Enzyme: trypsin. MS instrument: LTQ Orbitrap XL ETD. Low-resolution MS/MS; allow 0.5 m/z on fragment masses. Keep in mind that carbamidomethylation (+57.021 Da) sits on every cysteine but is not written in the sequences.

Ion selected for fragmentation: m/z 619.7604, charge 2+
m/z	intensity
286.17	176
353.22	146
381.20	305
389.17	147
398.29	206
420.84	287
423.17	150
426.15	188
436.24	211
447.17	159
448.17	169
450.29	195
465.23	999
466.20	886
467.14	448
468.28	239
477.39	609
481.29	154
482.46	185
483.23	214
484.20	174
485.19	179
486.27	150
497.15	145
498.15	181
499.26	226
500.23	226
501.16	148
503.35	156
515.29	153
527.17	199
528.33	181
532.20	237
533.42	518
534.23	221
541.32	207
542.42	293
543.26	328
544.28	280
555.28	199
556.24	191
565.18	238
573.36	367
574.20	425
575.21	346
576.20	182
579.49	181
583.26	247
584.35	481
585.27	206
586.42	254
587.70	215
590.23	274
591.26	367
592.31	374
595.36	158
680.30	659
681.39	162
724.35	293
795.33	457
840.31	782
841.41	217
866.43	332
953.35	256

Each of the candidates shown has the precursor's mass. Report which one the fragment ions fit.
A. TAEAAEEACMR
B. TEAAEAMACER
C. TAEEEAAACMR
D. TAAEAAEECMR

Select D (TAAEAAEECMR).

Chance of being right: 98%
Peak identities: 398.29 (y6++), 426.15 (b5-H2O+), 448.17 (y3-H2O+), 515.29 (b6+), 595.36 (y4+), 724.35 (y5+), 795.33 (y6+), 866.43 (y7+)